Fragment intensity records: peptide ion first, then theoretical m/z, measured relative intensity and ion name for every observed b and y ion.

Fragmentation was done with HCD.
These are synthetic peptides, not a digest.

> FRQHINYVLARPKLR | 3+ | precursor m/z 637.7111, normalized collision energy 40
  1058.5530 = 4 b8
  959.4846 = 8 b7
  853.5731 = 4 y7
  812.4651 = 10 b13²⁺
  804.4783 = 24 y13²⁺
  796.4213 = 17 b6
  740.4490 = 24 y12²⁺
  699.8913 = 4 b11²⁺
  682.3784 = 8 b5
  671.9195 = 29 y11²⁺
  615.3775 = 28 y10²⁺
  586.3222 = 4 b9²⁺
  569.2943 = 48 b4
  558.3560 = 6 y9²⁺
  529.7802 = 5 b8²⁺
  513.3508 = 33 y4
  480.2459 = 28 b7²⁺
  432.2354 = 8 b3
  416.2980 = 3 y3
  398.7143 = 76 b6²⁺
  341.6928 = 13 b5²⁺
  304.1768 = 17 b2
  288.2030 = 6 y2
  285.1508 = 13 b4²⁺
  175.1190 = 100 y1

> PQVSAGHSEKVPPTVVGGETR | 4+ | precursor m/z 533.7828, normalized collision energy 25
  757.9017 = 58 b15²⁺
  717.3890 = 10 y7
  708.3675 = 26 b14²⁺
  636.3376 = 11 y19³⁺
  618.3206 = 48 y6
  538.6264 = 42 b16³⁺
  519.2521 = 100 y5
  511.2567 = 7 b10²⁺
  506.7747 = 15 y10²⁺
  505.6036 = 66 b15³⁺
  472.5808 = 19 b14³⁺
  462.2307 = 21 y4
  438.8982 = 7 b13³⁺
  406.5473 = 6 b12³⁺
  405.2092 = 4 y3
  359.1981 = 4 y7²⁺
  339.1719 = 3 b7²⁺
  325.1870 = 4 b3
  309.6639 = 24 y6²⁺
  276.1666 = 10 y2
  226.1186 = 11 b2

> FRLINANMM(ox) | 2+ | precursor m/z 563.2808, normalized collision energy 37
  960.5084 = 6 b8
  829.4679 = 56 b7
  715.4250 = 16 b6
  644.3879 = 22 b5
  530.3449 = 11 b4
  417.2609 = 7 b3
  411.1367 = 2 y3
  304.1768 = 10 b2
  297.0937 = 23 y2
  166.0532 = 100 y1

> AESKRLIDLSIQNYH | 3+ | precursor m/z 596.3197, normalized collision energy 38
  1226.7103 = 2 b11
  1113.6262 = 5 b10
  1026.5942 = 4 b9
  989.4687 = 2 y8
  913.5101 = 20 b8
  874.4418 = 2 y7
  858.4574 = 1 y14²⁺
  798.4832 = 4 b7
  793.9361 = 4 y13²⁺
  761.3577 = 9 y6
  750.4201 = 1 y12²⁺
  685.3992 = 4 b6
  677.8881 = 1 b12²⁺
  674.3256 = 8 y5
  613.8588 = 2 b11²⁺
  572.3151 = 5 b5
  561.2416 = 11 y4
  557.3168 = 5 b10²⁺
  513.8007 = 3 b9²⁺
  457.2587 = 14 b8²⁺
  433.1830 = 16 y3
  343.2032 = 2 b6²⁺
  337.6665 = 1 y5²⁺
  319.1401 = 26 y2
  288.1190 = 1 b3
  286.6612 = 2 b5²⁺
  281.1244 = 1 y4²⁺
  201.0870 = 22 b2
  156.0768 = 100 y1